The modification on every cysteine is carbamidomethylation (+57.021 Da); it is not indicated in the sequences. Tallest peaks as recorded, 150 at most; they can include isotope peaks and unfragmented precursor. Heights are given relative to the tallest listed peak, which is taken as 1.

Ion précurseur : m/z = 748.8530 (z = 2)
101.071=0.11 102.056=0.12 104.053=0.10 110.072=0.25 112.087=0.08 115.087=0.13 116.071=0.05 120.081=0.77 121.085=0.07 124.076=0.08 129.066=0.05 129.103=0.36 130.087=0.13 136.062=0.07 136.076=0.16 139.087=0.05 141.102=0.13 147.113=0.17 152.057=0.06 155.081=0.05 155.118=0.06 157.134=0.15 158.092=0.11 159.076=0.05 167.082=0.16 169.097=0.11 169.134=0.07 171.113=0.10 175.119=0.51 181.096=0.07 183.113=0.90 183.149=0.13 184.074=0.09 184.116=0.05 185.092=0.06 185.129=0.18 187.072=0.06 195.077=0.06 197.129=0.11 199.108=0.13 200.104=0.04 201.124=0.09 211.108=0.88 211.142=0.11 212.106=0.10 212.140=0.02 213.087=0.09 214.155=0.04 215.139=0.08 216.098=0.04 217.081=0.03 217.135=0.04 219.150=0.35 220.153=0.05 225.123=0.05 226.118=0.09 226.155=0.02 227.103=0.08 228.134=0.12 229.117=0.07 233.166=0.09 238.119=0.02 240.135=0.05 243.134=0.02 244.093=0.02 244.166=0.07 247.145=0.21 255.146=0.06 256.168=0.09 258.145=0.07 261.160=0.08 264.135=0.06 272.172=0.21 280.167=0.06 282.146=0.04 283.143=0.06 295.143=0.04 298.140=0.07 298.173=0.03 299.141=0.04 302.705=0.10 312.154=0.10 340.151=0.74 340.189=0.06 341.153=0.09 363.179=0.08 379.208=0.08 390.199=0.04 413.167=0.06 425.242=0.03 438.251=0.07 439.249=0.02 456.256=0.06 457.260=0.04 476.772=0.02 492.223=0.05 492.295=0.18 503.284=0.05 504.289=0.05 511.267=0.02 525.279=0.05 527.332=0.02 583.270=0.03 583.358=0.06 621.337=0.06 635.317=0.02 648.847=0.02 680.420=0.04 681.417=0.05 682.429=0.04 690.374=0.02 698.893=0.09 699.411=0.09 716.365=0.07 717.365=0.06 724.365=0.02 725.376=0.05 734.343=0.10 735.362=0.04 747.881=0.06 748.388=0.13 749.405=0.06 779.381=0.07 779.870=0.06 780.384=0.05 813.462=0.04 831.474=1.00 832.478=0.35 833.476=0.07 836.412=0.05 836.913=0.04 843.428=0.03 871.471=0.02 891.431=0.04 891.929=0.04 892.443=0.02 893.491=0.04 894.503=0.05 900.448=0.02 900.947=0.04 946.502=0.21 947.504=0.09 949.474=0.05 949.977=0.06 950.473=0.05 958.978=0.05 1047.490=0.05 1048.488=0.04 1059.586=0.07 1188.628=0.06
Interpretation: (+42.01)-S(+79.97)VEIDPLELGFR
P(correct): 99%
Other contenders: -
Chemical formula: C64H102N15O24P
Intensity explained: 36%
Bond coverage: 8 of 11
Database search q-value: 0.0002
Taxon: Neurospora crassa
Neutral mass: 1495.691 Da
Stretches of unproven order: S1-V2, P6-L7, G10-F11
Assigned peaks:
| m/z | ion |
|---|---|
| 175.12 | y1 +R |
| 379.21 | y3 +GF |
| 492.30 | y4 +L |
| 621.34 | y5 +E |
| 831.47 | y7 +PL |
| 946.50 | y8 +D |
| 1059.59 | y9 +I |
| 1188.63 | y10 +E |
| 158.09 | y1-NH3 |
| 813.46 | y7-H2O |
| 211.11 | b2-H3PO4 |
| 340.15 | b3-H3PO4 |
| 340.19 | PLE internal |
| 102.06 | Imm-E |
| 112.09 | Imm-R-NH3 |
| 120.08 | Imm-F |
| 121.09 | Imm-F M+1 |
| 341.15 | b3-H3PO4 M+1 |
| 832.48 | y7 M+1 |
| 833.48 | y7 M+2 |
| 947.50 | y8 M+1 |

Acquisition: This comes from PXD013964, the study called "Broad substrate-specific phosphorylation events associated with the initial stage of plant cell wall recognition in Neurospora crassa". The sample was taken from Neurospora crassa. Proteins were proteolysed with trypsin. MS/MS acquired on Q Exactive.